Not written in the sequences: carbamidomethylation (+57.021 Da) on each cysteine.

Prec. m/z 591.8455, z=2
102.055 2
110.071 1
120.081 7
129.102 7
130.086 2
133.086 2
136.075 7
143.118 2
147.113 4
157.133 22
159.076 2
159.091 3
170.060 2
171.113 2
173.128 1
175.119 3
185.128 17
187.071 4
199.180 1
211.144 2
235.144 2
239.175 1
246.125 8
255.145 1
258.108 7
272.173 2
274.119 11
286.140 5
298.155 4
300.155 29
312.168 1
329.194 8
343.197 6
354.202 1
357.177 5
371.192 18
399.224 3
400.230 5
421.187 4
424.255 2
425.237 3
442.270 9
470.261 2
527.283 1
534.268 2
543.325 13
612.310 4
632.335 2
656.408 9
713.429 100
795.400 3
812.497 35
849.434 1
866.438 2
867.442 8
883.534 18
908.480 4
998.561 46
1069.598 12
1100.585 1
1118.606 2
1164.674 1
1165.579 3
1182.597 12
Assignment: LADAVGLTLGPR - high
Chemical formula: C52H91N15O16
Theoretical neutral mass: 1181.6768 Da
Share of listed intensity explained: 73%
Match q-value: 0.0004
Residues whose order the peaks leave open: T8-L9
Peak assignments: 143.118 int. AV-CO; 157.133 a2; 159.076 int. AD-CO; 171.113 int. AV; 175.119 y1; 185.128 b2; 187.071 int. AD; 255.145 y2-NH3; 258.108 int. ADA; 272.173 y2; 286.140 int. DAV; 300.155 b3; 312.168 y3-NH3; 329.194 y3; 343.197 a4; 357.177 int. ADAV; 371.192 b4; 470.261 b5; 527.283 b6; 543.325 y5; 656.408 y6; 713.429 y7; 812.497 y8; 883.534 y9; 998.561 y10; 1069.598 y11

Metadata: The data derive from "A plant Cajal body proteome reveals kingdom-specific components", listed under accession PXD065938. The sample was prepared from Nicotiana benthamiana. Sample conditions: material: leaf nuclear fractions and isolated Cajal bodies; extract: fluorescence-activated sorted nuclei and particles, crosslink reversed; method: label-free, Orbitrap Exploris 480, top20 HCD; pooled peak list. Enzyme: trypsin. Multiply charged fragments may be listed at their singly charged m/z, since the data were charge-deconvoluted.